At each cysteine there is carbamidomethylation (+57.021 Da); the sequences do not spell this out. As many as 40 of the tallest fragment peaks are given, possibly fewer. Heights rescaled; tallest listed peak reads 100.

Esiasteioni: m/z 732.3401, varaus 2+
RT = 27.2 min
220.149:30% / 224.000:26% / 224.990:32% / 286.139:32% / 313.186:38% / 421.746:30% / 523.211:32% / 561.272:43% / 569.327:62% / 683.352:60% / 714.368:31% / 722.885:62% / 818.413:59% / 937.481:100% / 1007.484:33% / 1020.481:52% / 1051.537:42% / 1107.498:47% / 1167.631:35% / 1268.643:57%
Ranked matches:
  GLDASSDGSLGGAGSGR (0.90)
Modified residues: none
Monoisotopic mass: 1462.6648 Da
Mass error: +0.6 ppm
Bond coverage: 5 of 16
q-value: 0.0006
Protein match: Enzyme regulator-like protein (CTHT_0010000, G0S0H1)
Position in protein: 1062-1078
Species: Chaetomium thermophilum
Observed mass: 1462.666 Da
Ions assigned:
ion	m/z
b3	286.139
y7	561.272
y10	818.413
y12	1020.481
y13	1107.498

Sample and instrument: The sample analysed here came from Thermochaetoides thermophila. The sample: material: purified mitochondrial complex I. Protease: trypsin. Spectra from Orbitrap Fusion Lumos, fragmentation method HCD.